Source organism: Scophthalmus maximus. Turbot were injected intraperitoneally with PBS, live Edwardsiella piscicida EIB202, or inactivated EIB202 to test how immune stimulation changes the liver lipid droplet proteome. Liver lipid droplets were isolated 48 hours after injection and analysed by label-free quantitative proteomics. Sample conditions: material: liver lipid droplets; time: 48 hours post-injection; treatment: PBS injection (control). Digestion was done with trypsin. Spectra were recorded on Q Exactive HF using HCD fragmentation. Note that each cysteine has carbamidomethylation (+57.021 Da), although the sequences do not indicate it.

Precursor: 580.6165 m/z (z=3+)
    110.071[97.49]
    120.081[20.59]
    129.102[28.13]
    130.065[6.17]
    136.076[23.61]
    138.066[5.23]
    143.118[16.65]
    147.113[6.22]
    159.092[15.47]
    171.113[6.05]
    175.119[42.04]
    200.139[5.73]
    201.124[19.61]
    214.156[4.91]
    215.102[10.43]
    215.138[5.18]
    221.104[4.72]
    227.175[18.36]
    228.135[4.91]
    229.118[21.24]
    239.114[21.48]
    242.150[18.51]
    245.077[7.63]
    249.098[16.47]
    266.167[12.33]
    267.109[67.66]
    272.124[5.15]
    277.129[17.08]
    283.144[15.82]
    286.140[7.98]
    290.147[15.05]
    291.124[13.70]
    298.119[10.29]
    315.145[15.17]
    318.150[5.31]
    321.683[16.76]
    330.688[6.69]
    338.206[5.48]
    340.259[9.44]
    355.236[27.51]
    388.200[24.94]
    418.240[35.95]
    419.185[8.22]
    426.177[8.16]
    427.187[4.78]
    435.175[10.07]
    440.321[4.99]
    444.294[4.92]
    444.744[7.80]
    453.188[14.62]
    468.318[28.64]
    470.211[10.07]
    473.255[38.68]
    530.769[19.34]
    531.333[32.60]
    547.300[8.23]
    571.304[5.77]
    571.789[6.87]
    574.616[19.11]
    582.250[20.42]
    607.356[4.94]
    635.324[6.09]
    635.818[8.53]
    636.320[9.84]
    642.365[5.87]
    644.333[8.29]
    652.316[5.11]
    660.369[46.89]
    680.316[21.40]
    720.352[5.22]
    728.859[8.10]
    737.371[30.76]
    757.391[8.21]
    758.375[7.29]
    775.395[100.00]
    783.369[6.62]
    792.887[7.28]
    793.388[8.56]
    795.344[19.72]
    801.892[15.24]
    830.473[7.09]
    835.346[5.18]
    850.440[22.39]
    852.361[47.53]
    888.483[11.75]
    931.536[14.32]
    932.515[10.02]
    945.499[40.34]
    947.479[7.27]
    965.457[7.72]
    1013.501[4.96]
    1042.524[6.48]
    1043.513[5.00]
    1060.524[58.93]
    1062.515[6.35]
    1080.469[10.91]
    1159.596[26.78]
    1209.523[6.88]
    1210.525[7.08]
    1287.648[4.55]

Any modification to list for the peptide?
Yes, it has deamidation on N6.

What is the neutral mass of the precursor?
(m/z − 1.00728) × 3 = 1738.828 Da.

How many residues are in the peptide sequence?
14 amino acid residues.

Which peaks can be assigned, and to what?
175.119,y1 +R
290.147,y2 +D
418.240,y3 +K
531.333,y4 +L
266.167,y4(2+)
660.369,y5 +E
330.688,y5(2+)
775.395,y6 +D
388.200,y6(2+)
888.483,y7 +L
444.744,y7(2+)
945.499,y8 +G
473.255,y8(2+)
1060.524,y9 +N[Deamidated]
530.769,y9(2+)
1159.596,y10 +V
1287.648,y11 +Q
644.333,y11(2+)
737.371,y12(2+) +W
801.892,y13(2+) +E
267.109,b2 +HE
453.188,b3 +W
291.124,b4(2+) +Q
680.316,b5 +V
795.344,b6 +N[Deamidated]
852.361,b7 +G
965.457,b8 +L
1080.469,b9 +D
1209.523,b10 +E
783.369,b13(2+) +LKD
642.365,y5-H2O
321.683,y5-H2O(2+)
757.391,y6-H2O
758.375,y6-NH3
1042.524,y9-H2O
1043.513,y9-NH3
571.304,y10-H2O(2+)
571.789,y10-NH3(2+)
635.324,y11-H2O(2+)
635.818,y11-NH3(2+)
728.859,y12-NH3(2+)
792.887,y13-H2O(2+)
793.388,y13-NH3(2+)
249.098,b2-H2O
435.175,b3-H2O
835.346,b7-NH3
239.114,a2
652.316,a5
574.616,p-H2O(3+)
143.118,internal-GL-CO
171.113,internal-GL
200.139,internal-QV-CO
201.124,internal-LD-CO
215.102,internal-VN[Deamidated]
228.135,internal-QV
229.118,internal-LD
245.077,internal-DE
272.124,internal-VN[Deamidated]G
286.140,internal-N[Deamidated]GL
315.145,internal-WQ
110.071,immonium H
159.092,immonium W
636.320,y11-NH3(2+) iso1
1210.525,b10 iso1

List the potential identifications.
HEWQVN[Deamidated]GLDELKDR (prob. 0.99)

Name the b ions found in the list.
b2, b3, b4, b5, b6, b7, b8, b9, b10 and b13.